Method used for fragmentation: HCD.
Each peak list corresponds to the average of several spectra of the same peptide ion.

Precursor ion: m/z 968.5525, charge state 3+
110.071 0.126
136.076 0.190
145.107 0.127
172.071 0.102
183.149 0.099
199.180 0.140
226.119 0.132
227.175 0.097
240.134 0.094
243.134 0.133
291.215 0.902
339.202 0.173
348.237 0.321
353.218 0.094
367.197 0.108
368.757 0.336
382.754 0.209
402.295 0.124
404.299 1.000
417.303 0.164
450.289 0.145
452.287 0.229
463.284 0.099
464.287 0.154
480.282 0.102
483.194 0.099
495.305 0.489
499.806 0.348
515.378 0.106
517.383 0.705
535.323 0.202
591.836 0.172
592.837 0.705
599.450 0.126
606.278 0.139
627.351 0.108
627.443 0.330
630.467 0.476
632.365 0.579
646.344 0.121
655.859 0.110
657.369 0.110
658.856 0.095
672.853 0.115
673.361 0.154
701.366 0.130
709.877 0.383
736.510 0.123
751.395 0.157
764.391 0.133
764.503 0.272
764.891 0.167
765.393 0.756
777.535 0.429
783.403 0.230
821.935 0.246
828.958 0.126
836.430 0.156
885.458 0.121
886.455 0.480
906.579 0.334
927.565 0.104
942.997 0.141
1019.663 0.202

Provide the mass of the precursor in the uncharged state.
In daltons, 2902.636, from (m/z − 1.00728) × 3.

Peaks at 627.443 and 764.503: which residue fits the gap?
Gap of 137.060 observed, consistent with residue mass 137.059 for histidine (H).

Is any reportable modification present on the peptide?
Reportable modification: yes; an iTRAQ 4-plex tag on the N-terminus, an iTRAQ 4-plex tag on K1, carbamidomethylation on C9 and an iTRAQ 4-plex tag on K21.

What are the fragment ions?
mz,ion
291.215,y(1) +K[iTRAQ4plex]
404.299,y(2) +L
517.383,y(3) +L
630.467,y(4) +L
777.535,y(5) +F
906.579,y(6) +E
1019.663,y(7) +L
417.303,b(1) +[iTRAQ4plex]-K[iTRAQ4plex]
627.443,b(3) +PL
764.503,b(4) +H
382.754,b(4)++
927.565,b(5) +Y
464.287,b(5)++
499.806,b(6)++ +A
535.323,b(7)++ +A
592.837,b(8)++ +D
672.853,b(9)++ +C[Carbamidomethyl]
701.366,b(10)++ +G
765.393,b(11)++ +Q
821.935,b(12)++ +L
886.455,b(13)++ +E
942.997,b(14)++ +I
599.450,a(3)
736.510,a(4)
199.180,int IL-CO
227.175,int IL
243.134,int LE
110.071,immonium H
136.076,immonium Y
145.107,intact tag
673.361,b(9)++ 13C

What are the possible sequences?
[iTRAQ4plex]-K[iTRAQ4plex]PLHYAADC[Carbamidomethyl]GQLEILEFLLLK[iTRAQ4plex]
Estimated confidence: 0.99